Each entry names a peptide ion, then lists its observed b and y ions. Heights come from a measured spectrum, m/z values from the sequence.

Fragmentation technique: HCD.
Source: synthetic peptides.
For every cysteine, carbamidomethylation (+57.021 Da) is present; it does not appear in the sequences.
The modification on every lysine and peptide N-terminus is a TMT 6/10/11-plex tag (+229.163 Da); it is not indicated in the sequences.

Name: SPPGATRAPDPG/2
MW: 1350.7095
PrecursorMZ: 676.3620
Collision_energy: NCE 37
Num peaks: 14
173.092 9 y2
317.202 25 b1
385.172 1 y4
448.761 8 b7++
469.738 3 y10++
484.280 2 b8++
518.265 6 y11++
568.329 4 b4
590.320 100 b10++
639.366 5 b5
740.414 2 b6
841.416 2 y9
938.469 6 y10
1035.522 15 y11

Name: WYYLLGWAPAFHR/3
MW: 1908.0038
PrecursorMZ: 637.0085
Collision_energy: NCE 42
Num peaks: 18
175.119 53 y1
230.127 4 y3++
312.178 14 y2
314.172 21 y5++
416.250 45 b1
459.246 17 y3
471.241 4 y8++
530.283 26 y4
579.313 91 b2
627.336 89 y5
698.373 25 y6
742.376 100 b3
855.460 60 b4
884.453 8 y7
941.474 22 y8
968.544 10 b5
1025.566 21 b6
1054.558 4 y9

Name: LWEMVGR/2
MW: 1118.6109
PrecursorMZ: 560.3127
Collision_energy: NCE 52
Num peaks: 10
175.119 88 y1
232.140 26 y2
331.209 14 y3
343.254 100 b1
462.249 27 y4
529.334 53 b2
591.292 7 y5
658.376 62 b3
777.371 6 y6
789.417 4 b4

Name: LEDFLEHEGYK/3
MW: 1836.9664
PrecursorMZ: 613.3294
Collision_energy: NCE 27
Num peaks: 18
343.254 3 b1
376.276 13 y1
431.735 50 y5++
496.256 8 y6++
539.339 18 y2
557.293 52 b7++
587.324 28 b3
596.361 100 y3
621.814 95 b8++
626.332 25 y8++
650.325 20 b9++
725.403 72 y4
731.856 10 b10++
734.392 22 b4
847.476 28 b5
862.462 12 y5
976.519 88 b6
991.505 3 y6

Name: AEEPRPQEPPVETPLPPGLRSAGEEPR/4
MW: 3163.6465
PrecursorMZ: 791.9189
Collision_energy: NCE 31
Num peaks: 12
272.172 100 y2
406.727 8 b5++
559.292 50 b3
583.804 33 b8++
788.926 17 y15++
794.912 8 b12++
845.436 8 b13++
869.461 58 y24+++
922.154 8 b24+++
950.504 8 b15++
965.168 58 b25+++
1000.034 17 y19++

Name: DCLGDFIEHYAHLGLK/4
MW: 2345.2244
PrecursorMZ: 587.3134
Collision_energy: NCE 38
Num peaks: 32
245.184 1 y2++
330.236 2 y4++
345.197 8 b1
376.276 41 y1
389.899 3 y8+++
398.766 9 y5++
434.284 3 y6++
489.360 22 y2
505.228 44 b2
515.816 7 y7++
546.381 100 y3
563.263 2 b12+++
584.345 15 y8++
618.312 10 b3
648.867 12 y9++
658.811 21 b9++
659.465 33 y4
675.333 11 b4
705.409 5 y10++
740.342 11 b10++
775.861 19 b11++
778.943 1 y11++
790.360 76 b5
796.524 16 y5
836.456 2 y12++
844.390 3 b12++
864.967 2 y13++
867.561 14 y6
937.429 27 b6
1030.625 4 y7
1050.513 5 b7
1179.555 13 b8

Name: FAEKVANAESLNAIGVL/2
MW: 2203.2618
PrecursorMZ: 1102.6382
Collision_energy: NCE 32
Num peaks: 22
231.170 2 y2
377.239 4 b1
401.276 2 y4
448.276 2 b2
577.318 4 b3
645.385 5 b8++
709.906 17 b9++
753.422 26 b10++
809.964 21 b11++
866.985 82 b12++
902.504 100 b13++
934.576 4 b4
959.046 23 b14++
987.557 31 b15++
1033.645 4 b5
1037.091 8 b16++
1104.682 4 b6
1218.725 3 b7
1289.762 2 b8
1418.804 3 b9
1505.836 2 b10
1618.921 1 b11

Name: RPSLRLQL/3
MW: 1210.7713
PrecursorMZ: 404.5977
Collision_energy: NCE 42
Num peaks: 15
132.102 90 y1
193.639 67 b1++
260.160 14 y2
285.682 48 b3++
342.224 52 b4++
386.271 33 b1
413.761 10 y7++
420.274 19 b5++
476.816 100 b6++
529.346 43 y4
570.356 14 b3
642.430 19 y5
683.440 43 b4
729.462 29 y6
826.515 57 y7

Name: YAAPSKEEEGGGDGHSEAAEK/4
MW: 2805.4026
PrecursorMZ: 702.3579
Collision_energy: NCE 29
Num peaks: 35
376.276 58 y1
393.234 9 b1
464.271 10 b2
500.767 13 y7++
505.318 52 y2
529.277 24 y8++
535.308 15 b3
538.829 5 b6++
576.355 78 y3
586.791 2 y9++
603.350 9 b7++
615.302 5 y10++
643.812 3 y11++
647.393 79 y4
648.655 54 b15+++
667.871 31 b8++
672.323 18 y12++
677.666 47 b16+++
696.680 8 y16+++
720.680 58 b17+++
732.393 24 b9++
736.844 3 y13++
744.359 55 b18+++
758.041 6 y18+++
760.904 7 b10++
768.038 17 b19+++
776.435 56 y5
789.414 9 b11++
805.399 8 y20+++
811.052 7 b20+++
817.925 9 b12++
863.467 89 y6
875.438 89 b13++
903.949 100 b14++
972.479 13 b15++

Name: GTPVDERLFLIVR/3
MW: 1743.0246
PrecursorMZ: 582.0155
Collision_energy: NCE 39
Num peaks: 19
175.119 25 y1
274.187 3 y2
287.192 3 b1
387.271 4 y3
388.239 16 b2
458.808 14 y7++
492.769 3 b7++
500.355 5 y4
523.329 100 y8++
549.311 1 b8++
584.361 5 b4
622.845 4 b9++
647.424 6 y5
678.904 3 y11++
679.388 10 b10++
699.387 28 b5
735.930 6 b11++
760.508 5 y6
785.464 3 b12++

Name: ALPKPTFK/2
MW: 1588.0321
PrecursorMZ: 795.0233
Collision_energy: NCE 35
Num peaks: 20
301.207 81 b1
376.276 22 y1
414.291 89 b2
434.805 7 b4++
483.331 2 b5++
511.344 3 b3
523.344 12 y2
533.855 4 b6++
539.855 5 y5++
588.381 90 y6++
607.389 4 b7++
624.392 4 y3
644.923 42 y7++
721.445 100 y4
868.602 41 b4
1066.703 4 b6
1078.703 11 y5
1175.755 98 y6
1213.771 6 b7
1288.839 20 y7